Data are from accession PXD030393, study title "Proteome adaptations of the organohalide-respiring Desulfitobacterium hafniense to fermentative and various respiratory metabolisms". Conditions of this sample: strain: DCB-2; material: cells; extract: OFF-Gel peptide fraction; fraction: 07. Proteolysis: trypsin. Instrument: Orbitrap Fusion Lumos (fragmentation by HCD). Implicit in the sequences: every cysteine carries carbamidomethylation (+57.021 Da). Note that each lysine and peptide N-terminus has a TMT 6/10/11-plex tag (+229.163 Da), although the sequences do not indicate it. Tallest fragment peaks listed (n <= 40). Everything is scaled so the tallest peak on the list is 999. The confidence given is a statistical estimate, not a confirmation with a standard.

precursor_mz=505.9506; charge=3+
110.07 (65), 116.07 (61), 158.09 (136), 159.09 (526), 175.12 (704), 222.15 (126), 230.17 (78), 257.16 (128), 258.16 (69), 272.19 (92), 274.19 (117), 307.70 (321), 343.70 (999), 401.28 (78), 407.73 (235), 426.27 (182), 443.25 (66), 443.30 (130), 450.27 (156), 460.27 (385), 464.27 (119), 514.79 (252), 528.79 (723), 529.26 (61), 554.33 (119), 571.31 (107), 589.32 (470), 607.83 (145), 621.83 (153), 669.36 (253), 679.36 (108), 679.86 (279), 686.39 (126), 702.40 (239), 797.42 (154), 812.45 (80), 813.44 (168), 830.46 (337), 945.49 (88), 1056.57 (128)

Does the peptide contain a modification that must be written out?
Nope.

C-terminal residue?
Arginine, R.

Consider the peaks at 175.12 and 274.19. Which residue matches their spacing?
The two peaks differ by 99.07; this matches valine (V), residue mass 99.07.

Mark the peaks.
{"158.09": "y(1)-NH3", "159.09": "Imm-W", "175.12": "y(1)", "222.15": "b(2)^2+", "230.17": "intact tag", "257.16": "y(2)-NH3", "274.19": "y(2)", "343.70": "b(4)^2+", "407.73": "b(5)^2+", "426.27": "b(2)-NH3", "443.25": "y(3)-NH3", "443.30": "b(2)", "460.27": "y(3)", "464.27": "b(6)^2+", "528.79": "b(7)^2+", "554.33": "b(3)-NH3", "571.31": "y(4)-H2O", "589.32": "y(4)", "621.83": "b(8)^2+", "669.36": "b(4)-NH3", "686.39": "b(4)", "702.40": "y(5)", "797.42": "b(5)-NH3", "812.45": "y(6)-H2O", "813.44": "y(6)-NH3", "830.46": "y(6)", "945.49": "y(7)", "1056.57": "b(7)"}

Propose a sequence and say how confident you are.
GRQDQIEWVR [confident, 99%]

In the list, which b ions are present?
b2, b4, b5, b6, b7 and b8.

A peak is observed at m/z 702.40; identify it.
You are looking at y(5) at m/z 702.40, which corresponds to the last 5 residues (IEWVR), charge 1+.